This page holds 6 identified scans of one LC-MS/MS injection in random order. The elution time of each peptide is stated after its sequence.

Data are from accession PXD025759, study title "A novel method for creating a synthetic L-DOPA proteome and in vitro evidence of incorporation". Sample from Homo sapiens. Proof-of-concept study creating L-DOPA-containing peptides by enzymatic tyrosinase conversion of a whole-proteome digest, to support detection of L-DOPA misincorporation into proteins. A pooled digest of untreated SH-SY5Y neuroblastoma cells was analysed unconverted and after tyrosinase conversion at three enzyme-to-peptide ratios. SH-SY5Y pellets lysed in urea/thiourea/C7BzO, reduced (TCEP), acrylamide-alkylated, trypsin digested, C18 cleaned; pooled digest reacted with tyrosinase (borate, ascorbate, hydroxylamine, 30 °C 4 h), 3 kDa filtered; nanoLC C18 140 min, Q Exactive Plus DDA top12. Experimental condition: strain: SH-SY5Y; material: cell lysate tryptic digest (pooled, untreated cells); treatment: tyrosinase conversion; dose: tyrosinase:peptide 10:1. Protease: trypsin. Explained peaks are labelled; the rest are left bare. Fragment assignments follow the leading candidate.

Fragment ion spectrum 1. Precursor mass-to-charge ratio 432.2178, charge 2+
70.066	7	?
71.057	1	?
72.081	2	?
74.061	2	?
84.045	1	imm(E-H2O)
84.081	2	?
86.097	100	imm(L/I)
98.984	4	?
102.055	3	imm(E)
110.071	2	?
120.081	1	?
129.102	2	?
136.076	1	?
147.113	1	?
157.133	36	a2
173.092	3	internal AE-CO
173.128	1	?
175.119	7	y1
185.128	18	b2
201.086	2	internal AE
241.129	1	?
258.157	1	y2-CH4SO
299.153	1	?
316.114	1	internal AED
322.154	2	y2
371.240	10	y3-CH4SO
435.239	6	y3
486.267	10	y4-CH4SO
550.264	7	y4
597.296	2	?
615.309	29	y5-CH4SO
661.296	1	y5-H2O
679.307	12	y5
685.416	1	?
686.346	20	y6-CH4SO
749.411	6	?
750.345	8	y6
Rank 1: LAEDIM[Oxidation]R
Confidence in the match: almost certain
RT: 41.9 min

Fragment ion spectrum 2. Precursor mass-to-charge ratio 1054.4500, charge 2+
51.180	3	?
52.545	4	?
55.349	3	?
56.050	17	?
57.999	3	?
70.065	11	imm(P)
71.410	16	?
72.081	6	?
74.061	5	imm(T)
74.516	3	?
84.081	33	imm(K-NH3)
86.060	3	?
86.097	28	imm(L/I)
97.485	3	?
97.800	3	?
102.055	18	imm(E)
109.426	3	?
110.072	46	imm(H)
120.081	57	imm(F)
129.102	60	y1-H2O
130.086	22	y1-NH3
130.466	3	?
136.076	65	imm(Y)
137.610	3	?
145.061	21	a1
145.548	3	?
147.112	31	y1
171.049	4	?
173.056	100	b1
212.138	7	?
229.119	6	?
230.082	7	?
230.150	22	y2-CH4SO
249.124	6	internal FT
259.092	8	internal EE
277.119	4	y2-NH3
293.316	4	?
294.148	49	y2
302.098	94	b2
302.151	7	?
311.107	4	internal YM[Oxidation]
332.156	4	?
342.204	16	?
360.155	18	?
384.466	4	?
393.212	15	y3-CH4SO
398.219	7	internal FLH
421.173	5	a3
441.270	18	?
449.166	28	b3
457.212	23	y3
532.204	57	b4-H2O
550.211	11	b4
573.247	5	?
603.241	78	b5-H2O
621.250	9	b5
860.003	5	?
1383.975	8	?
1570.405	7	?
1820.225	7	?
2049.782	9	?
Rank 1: [Carbamyl]-EEFTAFLHPEEYDYM[Oxidation]K
Confidence in the match: highly likely
RT: 102.9 min

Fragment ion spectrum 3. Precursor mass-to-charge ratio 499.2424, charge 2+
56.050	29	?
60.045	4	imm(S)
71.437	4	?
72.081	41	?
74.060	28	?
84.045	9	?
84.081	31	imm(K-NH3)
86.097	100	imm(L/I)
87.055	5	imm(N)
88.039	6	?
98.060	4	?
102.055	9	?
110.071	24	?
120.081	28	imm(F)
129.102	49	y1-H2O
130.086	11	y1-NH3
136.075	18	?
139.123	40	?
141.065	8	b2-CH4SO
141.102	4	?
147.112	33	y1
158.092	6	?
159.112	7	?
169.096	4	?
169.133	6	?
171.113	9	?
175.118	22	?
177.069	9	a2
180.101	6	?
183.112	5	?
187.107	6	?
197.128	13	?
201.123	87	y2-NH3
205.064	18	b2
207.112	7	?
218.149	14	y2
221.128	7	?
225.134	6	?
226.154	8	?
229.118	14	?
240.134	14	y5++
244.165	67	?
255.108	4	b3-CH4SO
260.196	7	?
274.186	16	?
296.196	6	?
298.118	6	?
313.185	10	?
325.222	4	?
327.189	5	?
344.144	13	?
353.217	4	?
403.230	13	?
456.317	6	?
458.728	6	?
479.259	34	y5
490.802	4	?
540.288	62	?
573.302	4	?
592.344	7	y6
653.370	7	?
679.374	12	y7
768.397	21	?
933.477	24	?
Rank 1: M[Oxidation]GNSLGGFAK
Confidence in the match: almost certain
RT: 54.2 min

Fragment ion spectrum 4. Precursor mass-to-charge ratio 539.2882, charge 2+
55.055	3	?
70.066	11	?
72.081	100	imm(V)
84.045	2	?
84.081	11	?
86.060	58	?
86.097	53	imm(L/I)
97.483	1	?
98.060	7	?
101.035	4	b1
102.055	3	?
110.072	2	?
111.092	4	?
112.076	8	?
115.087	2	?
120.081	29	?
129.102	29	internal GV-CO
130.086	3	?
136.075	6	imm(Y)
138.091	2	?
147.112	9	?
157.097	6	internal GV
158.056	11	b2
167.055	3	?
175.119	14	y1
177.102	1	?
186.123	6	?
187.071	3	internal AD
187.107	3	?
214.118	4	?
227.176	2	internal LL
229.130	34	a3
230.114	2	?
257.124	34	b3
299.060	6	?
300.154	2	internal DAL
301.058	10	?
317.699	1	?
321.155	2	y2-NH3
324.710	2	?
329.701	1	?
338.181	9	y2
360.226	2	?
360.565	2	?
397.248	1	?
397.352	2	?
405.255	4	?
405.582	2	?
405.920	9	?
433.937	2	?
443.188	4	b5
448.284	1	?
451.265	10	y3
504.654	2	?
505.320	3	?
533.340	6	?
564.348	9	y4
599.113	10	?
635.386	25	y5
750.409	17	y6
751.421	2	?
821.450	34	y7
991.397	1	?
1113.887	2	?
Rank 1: [Carbamyl]-GGVADALLYR
Confidence in the match: highly likely
RT: 87.7 min

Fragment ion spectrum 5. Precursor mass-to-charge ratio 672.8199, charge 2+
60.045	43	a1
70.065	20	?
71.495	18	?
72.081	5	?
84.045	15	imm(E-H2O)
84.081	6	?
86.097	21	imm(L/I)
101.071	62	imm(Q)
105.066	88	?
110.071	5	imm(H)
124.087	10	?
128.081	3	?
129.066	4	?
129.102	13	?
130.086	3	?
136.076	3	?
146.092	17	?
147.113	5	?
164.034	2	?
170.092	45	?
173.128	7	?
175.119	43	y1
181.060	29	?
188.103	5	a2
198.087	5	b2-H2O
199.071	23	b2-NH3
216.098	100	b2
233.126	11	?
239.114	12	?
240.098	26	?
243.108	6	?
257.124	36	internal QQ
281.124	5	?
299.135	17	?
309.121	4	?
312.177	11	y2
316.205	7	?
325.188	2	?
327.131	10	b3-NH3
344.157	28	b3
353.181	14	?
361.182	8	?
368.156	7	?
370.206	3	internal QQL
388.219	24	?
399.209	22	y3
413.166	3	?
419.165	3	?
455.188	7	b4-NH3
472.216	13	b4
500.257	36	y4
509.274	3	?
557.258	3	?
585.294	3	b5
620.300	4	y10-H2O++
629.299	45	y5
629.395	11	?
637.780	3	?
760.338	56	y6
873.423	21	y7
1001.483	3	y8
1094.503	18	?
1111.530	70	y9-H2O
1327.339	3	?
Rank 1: SQQQLMETSHR
Confidence in the match: almost certain
RT: 39.0 min

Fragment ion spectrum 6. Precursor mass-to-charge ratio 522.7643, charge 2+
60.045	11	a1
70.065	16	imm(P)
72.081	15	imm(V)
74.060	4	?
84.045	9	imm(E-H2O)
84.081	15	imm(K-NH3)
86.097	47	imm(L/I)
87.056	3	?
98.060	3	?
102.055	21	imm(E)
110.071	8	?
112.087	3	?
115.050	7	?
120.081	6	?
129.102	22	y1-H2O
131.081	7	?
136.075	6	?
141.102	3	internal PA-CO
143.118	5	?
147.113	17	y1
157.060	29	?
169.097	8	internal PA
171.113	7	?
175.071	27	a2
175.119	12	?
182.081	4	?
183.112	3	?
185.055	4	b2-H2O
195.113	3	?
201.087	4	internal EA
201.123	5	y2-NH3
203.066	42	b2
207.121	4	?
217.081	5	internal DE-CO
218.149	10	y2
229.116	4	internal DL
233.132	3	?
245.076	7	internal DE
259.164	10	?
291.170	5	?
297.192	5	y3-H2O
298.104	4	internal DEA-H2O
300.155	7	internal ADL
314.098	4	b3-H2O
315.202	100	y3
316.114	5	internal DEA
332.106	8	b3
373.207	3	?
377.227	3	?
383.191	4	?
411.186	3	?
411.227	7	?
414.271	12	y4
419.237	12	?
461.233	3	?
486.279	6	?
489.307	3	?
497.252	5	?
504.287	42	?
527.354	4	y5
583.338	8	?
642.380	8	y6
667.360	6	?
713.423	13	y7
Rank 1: SDEADLVPAK
Confidence in the match: almost certain
RT: 50.6 min